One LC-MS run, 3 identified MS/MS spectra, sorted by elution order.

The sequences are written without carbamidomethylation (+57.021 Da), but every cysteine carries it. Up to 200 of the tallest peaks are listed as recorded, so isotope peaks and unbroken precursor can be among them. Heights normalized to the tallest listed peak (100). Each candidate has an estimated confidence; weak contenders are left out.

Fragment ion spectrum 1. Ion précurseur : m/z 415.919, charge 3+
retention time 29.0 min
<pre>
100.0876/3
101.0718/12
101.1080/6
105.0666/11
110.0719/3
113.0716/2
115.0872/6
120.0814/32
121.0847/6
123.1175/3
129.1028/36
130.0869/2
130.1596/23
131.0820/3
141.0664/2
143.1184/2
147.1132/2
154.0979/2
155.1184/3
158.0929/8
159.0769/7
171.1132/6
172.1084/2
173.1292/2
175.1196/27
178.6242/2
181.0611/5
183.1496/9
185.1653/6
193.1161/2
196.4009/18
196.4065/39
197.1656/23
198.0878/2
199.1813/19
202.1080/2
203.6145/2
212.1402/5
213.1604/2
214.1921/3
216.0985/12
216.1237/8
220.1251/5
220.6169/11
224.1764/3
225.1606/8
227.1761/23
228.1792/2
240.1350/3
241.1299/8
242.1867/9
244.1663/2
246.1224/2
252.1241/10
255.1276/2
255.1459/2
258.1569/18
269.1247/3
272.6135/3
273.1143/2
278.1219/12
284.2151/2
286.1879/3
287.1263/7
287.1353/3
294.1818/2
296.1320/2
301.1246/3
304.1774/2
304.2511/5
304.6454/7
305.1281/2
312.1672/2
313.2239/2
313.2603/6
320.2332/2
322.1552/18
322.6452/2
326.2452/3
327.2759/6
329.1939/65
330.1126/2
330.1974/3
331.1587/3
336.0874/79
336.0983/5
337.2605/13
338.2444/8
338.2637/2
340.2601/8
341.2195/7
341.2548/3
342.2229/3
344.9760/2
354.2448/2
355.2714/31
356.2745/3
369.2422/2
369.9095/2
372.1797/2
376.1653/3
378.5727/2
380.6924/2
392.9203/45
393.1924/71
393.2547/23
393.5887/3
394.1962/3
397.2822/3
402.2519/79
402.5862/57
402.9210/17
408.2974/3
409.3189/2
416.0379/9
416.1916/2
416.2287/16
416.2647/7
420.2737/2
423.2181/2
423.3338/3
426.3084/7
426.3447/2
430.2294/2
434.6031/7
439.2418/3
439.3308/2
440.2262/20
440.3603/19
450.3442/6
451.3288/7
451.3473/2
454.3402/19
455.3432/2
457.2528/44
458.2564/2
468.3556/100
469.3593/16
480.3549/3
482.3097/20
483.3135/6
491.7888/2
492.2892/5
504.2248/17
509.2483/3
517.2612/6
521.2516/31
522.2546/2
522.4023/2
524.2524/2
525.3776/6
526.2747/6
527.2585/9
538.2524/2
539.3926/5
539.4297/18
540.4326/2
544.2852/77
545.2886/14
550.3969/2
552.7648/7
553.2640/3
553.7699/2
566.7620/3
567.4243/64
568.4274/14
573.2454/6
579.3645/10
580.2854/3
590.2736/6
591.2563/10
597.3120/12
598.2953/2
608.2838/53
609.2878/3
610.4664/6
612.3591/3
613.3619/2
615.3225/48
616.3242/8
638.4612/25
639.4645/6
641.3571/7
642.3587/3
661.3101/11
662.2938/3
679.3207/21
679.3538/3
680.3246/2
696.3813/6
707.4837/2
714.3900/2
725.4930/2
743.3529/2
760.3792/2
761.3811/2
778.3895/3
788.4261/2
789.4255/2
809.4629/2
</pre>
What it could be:
1. KLIIVASQAM[Oxidation]R, probability 0.99
Mods: oxidation on M10; Species: Homo sapiens
Fragment matches: immonium Q = 101.0718, a1 = 101.1080, y1-NH3 = 158.0929, y1 = 175.1196, a2 = 214.1921, b2-H2O = 224.1764, b2-NH3 = 225.1606, b2 = 242.1867, y2-CH4SO = 258.1569, ASQ-H2O internal = 269.1247, b5++ = 284.2151, ASQ internal = 287.1353, y5-NH3++ = 296.1320, y5++ = 304.6454, y2-NH3 = 305.1281, y2 = 322.1552, IIV internal = 326.2452, a3 = 327.2759, y3-CH4SO = 329.1939, y3-CH4SO isotope = 330.1974, y6-H2O++ = 331.1587, b3-H2O = 337.2605, b3-NH3 = 338.2444, b3-H2O isotope = 338.2637, LII internal = 340.2601, b7-H2O++ = 354.2448, b3 = 355.2714, b3 isotope = 356.2745, y3-NH3 = 376.1653, y7-H2O++ = 380.6924, y3 = 393.1924, y3 isotope = 394.1962, IIVA internal = 397.2822, LIIV internal = 439.3308, a4 = 440.3603, b4-H2O = 450.3442, b4-NH3 = 451.3288, b4-H2O isotope = 451.3473, y4-CH4SO = 457.2528, y4-CH4SO isotope = 458.2564, b4 = 468.3556, b4 isotope = 469.3593, y4-NH3 = 504.2248, y4 = 521.2516, y4 isotope = 522.2546, a5 = 539.4297, a5 isotope = 540.4326, y5-CH4SO = 544.2852, y5-CH4SO isotope = 545.2886, b5-NH3 = 550.3969, b5 = 567.4243, b5 isotope = 568.4274, y5-H2O = 590.2736, y5-NH3 = 591.2563, y5 = 608.2838, y5 isotope = 609.2878, a6 = 610.4664, y6-CH4SO = 615.3225, y6-CH4SO isotope = 616.3242, b6 = 638.4612, b6 isotope = 639.4645, y6-H2O = 661.3101, y6-NH3 = 662.2938, y6 = 679.3207, y6 isotope = 680.3246, b7-H2O = 707.4837, y7-CH4SO = 714.3900, b7 = 725.4930, y7-H2O = 760.3792, y7 = 778.3895

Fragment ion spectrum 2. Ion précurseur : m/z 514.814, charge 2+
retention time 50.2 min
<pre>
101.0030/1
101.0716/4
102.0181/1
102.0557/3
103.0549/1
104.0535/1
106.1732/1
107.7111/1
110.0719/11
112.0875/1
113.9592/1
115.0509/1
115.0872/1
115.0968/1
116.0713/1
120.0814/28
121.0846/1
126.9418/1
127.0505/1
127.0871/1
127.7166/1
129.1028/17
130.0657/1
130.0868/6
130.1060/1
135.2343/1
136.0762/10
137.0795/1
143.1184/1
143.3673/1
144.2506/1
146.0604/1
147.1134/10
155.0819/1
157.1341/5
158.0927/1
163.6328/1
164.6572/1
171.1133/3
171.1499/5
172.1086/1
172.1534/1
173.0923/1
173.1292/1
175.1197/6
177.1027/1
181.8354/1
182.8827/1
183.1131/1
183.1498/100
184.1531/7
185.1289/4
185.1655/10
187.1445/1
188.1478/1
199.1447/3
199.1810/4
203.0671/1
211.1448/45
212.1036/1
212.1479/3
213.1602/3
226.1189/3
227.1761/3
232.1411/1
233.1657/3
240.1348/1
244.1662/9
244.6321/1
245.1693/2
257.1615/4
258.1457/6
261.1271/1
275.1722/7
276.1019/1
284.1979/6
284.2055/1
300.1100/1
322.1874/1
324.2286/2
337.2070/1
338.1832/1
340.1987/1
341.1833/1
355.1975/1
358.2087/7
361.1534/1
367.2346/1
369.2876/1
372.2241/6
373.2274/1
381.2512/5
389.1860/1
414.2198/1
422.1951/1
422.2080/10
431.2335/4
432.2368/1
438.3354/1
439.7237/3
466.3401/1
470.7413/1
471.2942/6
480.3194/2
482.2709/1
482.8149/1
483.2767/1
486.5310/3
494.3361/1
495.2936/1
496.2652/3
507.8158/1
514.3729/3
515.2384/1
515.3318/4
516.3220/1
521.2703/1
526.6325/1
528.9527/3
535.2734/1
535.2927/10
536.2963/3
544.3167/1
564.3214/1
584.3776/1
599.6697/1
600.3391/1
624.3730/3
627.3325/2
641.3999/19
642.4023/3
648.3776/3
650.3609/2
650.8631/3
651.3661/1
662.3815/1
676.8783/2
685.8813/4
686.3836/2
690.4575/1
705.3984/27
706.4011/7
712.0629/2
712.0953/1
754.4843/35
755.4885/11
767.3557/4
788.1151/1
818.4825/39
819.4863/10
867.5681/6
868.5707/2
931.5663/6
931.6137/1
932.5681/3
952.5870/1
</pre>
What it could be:
1. PIIGILM[Oxidation]QK, probability 0.99
Mods: oxidation on M7; Species: Homo sapiens
Fragment matches: immonium Q = 101.0716, immonium M = 104.0535, y1-H2O = 129.1028, y1-NH3 = 130.0868, y1-H2O isotope = 130.1060, IG-CO internal = 143.1184, y1 = 147.1134, IG internal = 171.1133, a2 = 183.1498, a2 isotope = 184.1531, II-CO internal = 199.1810, b2 = 211.1448, b2 isotope = 212.1479, II internal = 227.1761, y2-H2O = 257.1615, y2-NH3 = 258.1457, LM[Oxidation] internal = 261.1271, y2 = 275.1722, M[Oxidation]Q internal = 276.1019, IIG internal = 284.1979, b3 = 324.2286, y3-CH4SO = 358.2087, b4 = 381.2512, LM[Oxidation]Q internal = 389.1860, y3 = 422.2080, GILM[Oxidation] internal = 431.2335, GILM[Oxidation] internal isotope = 432.2368, a5 = 466.3401, y4-CH4SO = 471.2942, precursor-CH4SO++ = 482.8149, b5 = 494.3361, y4 = 535.2927, y4 isotope = 536.2963, y5-CH4SO = 584.3776, y6-CH4SO = 641.3999, y6-CH4SO isotope = 642.4023, y5 = 648.3776, b7-CH4SO = 690.4575, y6 = 705.3984, y6 isotope = 706.4011, y7-CH4SO = 754.4843, y7-CH4SO isotope = 755.4885, y7 = 818.4825, y7 isotope = 819.4863, y8-CH4SO = 867.5681, y8-CH4SO isotope = 868.5707, y8 = 931.5663, y8 isotope = 932.5681

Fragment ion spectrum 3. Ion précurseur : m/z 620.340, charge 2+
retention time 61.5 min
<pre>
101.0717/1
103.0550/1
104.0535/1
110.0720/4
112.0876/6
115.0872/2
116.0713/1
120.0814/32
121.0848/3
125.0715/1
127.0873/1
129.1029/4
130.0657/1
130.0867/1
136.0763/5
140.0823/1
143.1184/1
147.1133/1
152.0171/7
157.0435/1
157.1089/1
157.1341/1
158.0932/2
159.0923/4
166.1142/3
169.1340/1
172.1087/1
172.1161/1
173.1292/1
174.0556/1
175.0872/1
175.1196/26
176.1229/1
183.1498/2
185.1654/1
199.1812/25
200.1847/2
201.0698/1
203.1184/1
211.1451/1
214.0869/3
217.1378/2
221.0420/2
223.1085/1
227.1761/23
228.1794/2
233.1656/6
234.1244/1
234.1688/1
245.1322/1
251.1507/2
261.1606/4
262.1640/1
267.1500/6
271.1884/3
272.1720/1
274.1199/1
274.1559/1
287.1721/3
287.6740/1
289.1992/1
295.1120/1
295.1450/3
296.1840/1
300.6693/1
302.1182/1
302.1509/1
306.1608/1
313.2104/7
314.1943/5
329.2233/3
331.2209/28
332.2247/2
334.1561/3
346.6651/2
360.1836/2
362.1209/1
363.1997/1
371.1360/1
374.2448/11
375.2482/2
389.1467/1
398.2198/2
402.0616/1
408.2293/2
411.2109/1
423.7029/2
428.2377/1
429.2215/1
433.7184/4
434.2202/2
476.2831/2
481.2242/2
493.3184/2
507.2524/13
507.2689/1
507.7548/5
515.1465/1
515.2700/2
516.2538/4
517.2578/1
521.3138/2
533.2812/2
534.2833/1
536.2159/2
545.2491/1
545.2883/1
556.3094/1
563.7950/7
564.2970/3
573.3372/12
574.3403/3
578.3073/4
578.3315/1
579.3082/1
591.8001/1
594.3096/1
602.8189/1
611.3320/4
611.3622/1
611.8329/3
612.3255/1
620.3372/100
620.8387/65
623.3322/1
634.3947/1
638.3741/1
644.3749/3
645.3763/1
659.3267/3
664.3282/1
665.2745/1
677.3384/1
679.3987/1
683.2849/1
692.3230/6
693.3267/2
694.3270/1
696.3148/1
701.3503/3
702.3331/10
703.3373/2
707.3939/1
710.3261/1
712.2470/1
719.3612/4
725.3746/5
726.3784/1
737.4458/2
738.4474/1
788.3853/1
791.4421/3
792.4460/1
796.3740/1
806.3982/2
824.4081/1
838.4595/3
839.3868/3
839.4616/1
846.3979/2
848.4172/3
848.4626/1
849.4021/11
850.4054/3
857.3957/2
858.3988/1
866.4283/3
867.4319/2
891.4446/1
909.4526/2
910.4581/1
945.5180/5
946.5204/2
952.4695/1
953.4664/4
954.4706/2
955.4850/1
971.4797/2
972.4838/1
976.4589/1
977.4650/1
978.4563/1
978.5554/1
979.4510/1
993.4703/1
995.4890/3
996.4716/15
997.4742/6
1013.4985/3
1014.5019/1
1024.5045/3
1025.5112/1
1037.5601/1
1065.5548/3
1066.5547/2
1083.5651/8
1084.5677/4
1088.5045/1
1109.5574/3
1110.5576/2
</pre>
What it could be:
1. LLFFWSDRR, probability 0.99
Mods: none
Fragment matches: immonium R-NH3 = 112.0876, immonium F = 120.0814, immonium F isotope = 121.0848, y1-H2O = 157.1089, y1-NH3 = 158.0932, immonium W = 159.0923, y1 = 175.1196, y1 isotope = 176.1229, a2 = 199.1812, a2 isotope = 200.1847, b2 = 227.1761, b2 isotope = 228.1794, LF-CO internal = 233.1656, LF-CO internal isotope = 234.1688, LF internal = 261.1606, LF internal isotope = 262.1640, FF-CO internal = 267.1500, WS internal = 274.1199, FF internal = 295.1450, FW-CO internal = 306.1608, y2-H2O = 313.2104, y2-NH3 = 314.1943, y2 = 331.2209, y2 isotope = 332.2247, FW internal = 334.1561, y5++ = 360.1836, WSD-H2O internal = 371.1360, b3 = 374.2448, b3 isotope = 375.2482, WSD internal = 389.1467, LFF internal = 408.2293, y3-H2O = 428.2377, y3-NH3 = 429.2215, y6++ = 433.7184, y6++ isotope = 434.2202, FFW internal = 481.2242, a4 = 493.3184, y7++ = 507.2524, y7++ isotope = 507.7548, y4-H2O = 515.2700, y4-NH3 = 516.2538, y4-NH3 isotope = 517.2578, b4 = 521.3138, y4 = 533.2812, y4 isotope = 534.2833, FWSD internal = 536.2159, WSDR internal = 545.2491, y8++ = 563.7950, y8++ isotope = 564.2970, LFFW internal = 594.3096, precursor-H2O++ = 611.3320, precursor-H2O++ isotope = 611.8329, precursor++ = 620.3372, precursor++ isotope = 620.8387, a5 = 679.3987, y5-H2O = 701.3503, y5-NH3 = 702.3331, y5-NH3 isotope = 703.3373, b5 = 707.3939, y5 = 719.3612, y6-H2O = 848.4172, y6-NH3 = 849.4021, y6-NH3 isotope = 850.4054, y6 = 866.4283, y6 isotope = 867.4319, b7-H2O = 891.4446, b7 = 909.4526, b7 isotope = 910.4581, y7-H2O = 995.4890, y7-NH3 = 996.4716, y7-NH3 isotope = 997.4742, y7 = 1013.4985, y7 isotope = 1014.5019, a8 = 1037.5601, b8 = 1065.5548, b8 isotope = 1066.5547, y8-NH3 = 1109.5574, y8-NH3 isotope = 1110.5576

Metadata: The origin of the sample is Homo sapiens. The sample: strain: HEK293; material: cells; fraction: 14. The digest was prepared with trypsin. Fragmentation was done with HCD.